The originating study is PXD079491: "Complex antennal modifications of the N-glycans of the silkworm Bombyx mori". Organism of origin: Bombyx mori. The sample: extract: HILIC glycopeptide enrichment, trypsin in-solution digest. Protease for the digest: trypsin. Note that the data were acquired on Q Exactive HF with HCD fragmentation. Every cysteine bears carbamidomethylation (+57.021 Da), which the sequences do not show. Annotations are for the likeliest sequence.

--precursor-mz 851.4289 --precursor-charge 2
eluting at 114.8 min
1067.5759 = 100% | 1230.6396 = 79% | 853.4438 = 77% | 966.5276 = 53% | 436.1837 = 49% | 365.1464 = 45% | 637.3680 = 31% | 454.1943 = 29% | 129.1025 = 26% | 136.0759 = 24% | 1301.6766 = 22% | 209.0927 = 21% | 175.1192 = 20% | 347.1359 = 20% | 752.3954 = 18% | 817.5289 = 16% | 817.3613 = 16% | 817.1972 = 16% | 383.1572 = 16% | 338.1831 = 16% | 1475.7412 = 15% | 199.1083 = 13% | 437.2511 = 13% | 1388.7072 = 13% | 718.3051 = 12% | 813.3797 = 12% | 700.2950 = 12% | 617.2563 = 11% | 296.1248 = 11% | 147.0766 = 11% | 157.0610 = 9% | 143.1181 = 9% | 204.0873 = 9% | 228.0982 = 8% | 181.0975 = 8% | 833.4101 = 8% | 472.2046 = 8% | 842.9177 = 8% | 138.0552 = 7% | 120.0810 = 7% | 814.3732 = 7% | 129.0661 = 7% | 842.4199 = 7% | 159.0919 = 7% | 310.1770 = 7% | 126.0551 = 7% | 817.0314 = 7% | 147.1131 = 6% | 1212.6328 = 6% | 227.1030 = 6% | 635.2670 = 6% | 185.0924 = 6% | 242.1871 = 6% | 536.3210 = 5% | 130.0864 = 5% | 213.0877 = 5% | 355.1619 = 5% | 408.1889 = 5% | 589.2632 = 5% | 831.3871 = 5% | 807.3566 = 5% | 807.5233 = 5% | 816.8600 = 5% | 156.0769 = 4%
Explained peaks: y1 +R 175.1192 | y2 +Y 338.1831 | y3 +V 437.2511 | y4 +V 536.3210 | y5 +T 637.3680 | y6 +D 752.3954 | y7 +T 853.4438 | y8 +I 966.5276 | y9 +T 1067.5759 | y10 +Y 1230.6396 | y11 +A 1301.6766 | y12 +S 1388.7072 | y13 +S 1475.7412 | b2 +EP 227.1030 | b5 +SSA 472.2046 | b6 +Y 635.2670 | y10-H2O 1212.6328 | b2-H2O 209.0927 | b3-H2O 296.1248 | b4-H2O 383.1572 | b5-H2O 454.1943 | b6-H2O 617.2563 | b7-H2O 718.3051 | b8-H2O 831.3871 | a2 199.1083 | precursor-H2O(2+) 842.4199 | int. PS 185.0924 | imm. Y 136.0759 | precursor-H2O(2+) isotope 842.9177
Call: EPSSAYTITDTVVYR (prob. 0.99)
Modifications: none; Formula: C75H116N18O27; Calculated mass: 1700.8257 Da; Share of listed intensity explained: 63%; Bonds covered: 13 of 14; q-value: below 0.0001; From protein: Dolichyl-diphosphooligosaccharide--protein glycosyltransferase 48 kDa subunit (778504, A0FDQ5); Stretches of unproven order: E1-P2